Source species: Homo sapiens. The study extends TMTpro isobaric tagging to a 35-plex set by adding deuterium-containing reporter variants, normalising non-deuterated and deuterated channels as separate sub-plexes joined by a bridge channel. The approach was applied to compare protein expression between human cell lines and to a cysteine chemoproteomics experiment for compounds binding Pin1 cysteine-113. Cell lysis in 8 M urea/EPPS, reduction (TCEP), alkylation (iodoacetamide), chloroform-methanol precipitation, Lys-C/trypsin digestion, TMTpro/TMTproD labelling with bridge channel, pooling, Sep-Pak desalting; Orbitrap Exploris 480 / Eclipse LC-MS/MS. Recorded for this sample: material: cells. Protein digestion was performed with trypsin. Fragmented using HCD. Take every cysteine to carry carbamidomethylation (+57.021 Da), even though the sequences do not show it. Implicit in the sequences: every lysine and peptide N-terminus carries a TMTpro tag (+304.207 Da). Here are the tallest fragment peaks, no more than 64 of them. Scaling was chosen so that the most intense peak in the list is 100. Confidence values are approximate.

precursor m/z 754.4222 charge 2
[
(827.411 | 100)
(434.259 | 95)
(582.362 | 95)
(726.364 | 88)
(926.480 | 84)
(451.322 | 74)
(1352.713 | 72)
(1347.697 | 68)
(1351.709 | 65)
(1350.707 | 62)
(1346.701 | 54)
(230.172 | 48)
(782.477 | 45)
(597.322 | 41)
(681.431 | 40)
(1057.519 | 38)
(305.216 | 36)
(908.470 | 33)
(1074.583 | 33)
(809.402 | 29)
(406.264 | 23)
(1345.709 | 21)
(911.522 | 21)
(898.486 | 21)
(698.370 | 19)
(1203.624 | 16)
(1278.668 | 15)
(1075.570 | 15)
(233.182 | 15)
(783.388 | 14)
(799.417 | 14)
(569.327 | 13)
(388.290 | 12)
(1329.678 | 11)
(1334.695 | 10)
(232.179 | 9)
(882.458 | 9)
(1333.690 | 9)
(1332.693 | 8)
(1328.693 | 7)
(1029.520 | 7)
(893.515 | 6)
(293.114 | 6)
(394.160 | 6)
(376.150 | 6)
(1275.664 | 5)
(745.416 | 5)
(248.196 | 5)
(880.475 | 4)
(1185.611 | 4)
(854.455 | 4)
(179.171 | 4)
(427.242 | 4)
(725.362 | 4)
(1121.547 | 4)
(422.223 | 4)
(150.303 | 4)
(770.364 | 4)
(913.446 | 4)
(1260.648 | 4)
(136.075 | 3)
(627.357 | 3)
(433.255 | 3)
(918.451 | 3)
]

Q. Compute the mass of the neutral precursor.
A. The expression (m/z − 1.00728) × 2 evaluates to 1506.830 Da.

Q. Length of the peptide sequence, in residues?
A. 7 residues in total.

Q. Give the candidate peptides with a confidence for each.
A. EYETVMK
Match probability: 0.99
Other contenders: nothing close

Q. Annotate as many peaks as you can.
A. 136.075 -> imm(Y), 293.114 -> YE internal, 305.216 -> tag ion, 376.150 -> YET-18 internal, 394.160 -> YET internal, 406.264 -> a1, 434.259 -> b1, 451.322 -> y1, 569.327 -> a2, 582.362 -> y2, 597.322 -> b2, 681.431 -> y3, 698.370 -> a3, 726.364 -> b3, 745.416 -> prec-18^2, 782.477 -> y4, 799.417 -> a4, 809.402 -> b4-18, 827.411 -> b4, 893.515 -> y5-18, 898.486 -> a5, 908.470 -> b5-18, 911.522 -> y5, 926.480 -> b5, 1029.520 -> a6, 1057.519 -> b6, 1074.583 -> y6

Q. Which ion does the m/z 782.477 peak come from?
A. That peak, m/z 782.477, is y4: the last 4 residues (TVMK), charge 1+.

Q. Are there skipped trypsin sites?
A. No missed cleavages.

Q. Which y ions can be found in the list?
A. y1, y2, y3, y4, y5 and y6.

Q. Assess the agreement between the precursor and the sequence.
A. Calc. m/z 754.4197, error +3.3 ppm.